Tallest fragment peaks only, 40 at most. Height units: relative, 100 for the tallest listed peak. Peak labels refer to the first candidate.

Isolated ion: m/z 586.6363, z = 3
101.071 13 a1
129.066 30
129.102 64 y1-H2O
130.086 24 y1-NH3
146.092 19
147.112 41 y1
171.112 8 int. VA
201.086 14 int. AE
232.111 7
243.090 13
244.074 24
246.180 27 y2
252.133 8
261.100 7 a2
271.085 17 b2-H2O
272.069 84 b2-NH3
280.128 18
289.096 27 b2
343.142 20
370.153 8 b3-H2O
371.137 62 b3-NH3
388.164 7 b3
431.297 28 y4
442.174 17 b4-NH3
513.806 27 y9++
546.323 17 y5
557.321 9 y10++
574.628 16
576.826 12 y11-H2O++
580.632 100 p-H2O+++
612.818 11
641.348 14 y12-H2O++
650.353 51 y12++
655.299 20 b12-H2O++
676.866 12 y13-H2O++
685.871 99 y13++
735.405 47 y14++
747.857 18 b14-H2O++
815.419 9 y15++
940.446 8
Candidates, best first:
1. QC(cam)VAEGSPQRVN(deam)GKVK: 0.98
Mods: carbamidomethylation on C2 and deamidation on N12; Formula: C72H124N24O25S; Calculated monoisotopic mass: 1756.8890 Da; Precursor mass error: -1.1 ppm; Cleavages seen: 10 of 15; Protein: Nidogen-1 (NID1, P14543); Residues: 424-439; Species: Homo sapiens; Neutral mass: 1756.887 Da; Residues whose order the peaks leave open: E5-G6, P8-V11, G13-K14

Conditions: Biological source: Homo sapiens. The sample: method: strong cation exchange fractionation; extract: strong cation exchange peptide fraction; fraction: SCX fraction 5. Cleavage enzyme: trypsin. Fragmentation used: HCD.